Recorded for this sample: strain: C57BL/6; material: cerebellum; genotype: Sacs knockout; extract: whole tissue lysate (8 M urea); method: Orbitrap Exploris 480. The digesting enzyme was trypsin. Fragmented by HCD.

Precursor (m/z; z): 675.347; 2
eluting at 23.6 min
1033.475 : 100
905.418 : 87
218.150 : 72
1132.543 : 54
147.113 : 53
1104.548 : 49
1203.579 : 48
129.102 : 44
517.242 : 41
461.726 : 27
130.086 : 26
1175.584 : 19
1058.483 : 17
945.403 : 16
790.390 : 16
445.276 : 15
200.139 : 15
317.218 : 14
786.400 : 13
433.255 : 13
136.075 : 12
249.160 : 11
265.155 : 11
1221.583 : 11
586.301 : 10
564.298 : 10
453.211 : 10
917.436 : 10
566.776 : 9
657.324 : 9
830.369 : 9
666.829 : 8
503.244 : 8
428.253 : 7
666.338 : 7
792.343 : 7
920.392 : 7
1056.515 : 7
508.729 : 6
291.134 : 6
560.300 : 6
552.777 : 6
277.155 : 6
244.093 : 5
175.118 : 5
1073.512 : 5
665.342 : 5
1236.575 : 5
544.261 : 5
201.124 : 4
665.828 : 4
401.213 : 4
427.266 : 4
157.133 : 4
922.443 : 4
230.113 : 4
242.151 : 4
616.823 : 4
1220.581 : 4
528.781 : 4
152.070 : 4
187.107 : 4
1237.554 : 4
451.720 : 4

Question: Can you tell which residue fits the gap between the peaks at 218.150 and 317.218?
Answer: Gap: 99.068 | Match: valine (V) | Residue mass: 99.068

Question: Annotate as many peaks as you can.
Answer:
mz,ion
147.113,y1
218.150,y2
317.218,y3
445.276,y4
560.300,y5
786.400,y7
917.436,y8
277.155,b2
433.255,b3
564.298,b4
790.390,b6
905.418,b7
453.211,b7++
1033.475,b8
517.242,b8++
1132.543,b9
566.776,b9++
1203.579,b10
129.102,y1-H2O
130.086,y1-NH3
200.139,y2-H2O
201.124,y2-NH3
427.266,y4-H2O
428.253,y4-NH3
1056.515,y9-NH3
508.729,b8-NH3++
249.160,a2
1104.548,a9
1175.584,a10
666.338,precursor-H2O++
666.829,precursor-NH3++
244.093,internal DQ
136.075,imm Y

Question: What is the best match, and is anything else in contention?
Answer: IYRMPEDQVAK (firm)

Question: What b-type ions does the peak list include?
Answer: b2, b3, b4, b6, b7, b8, b9 and b10.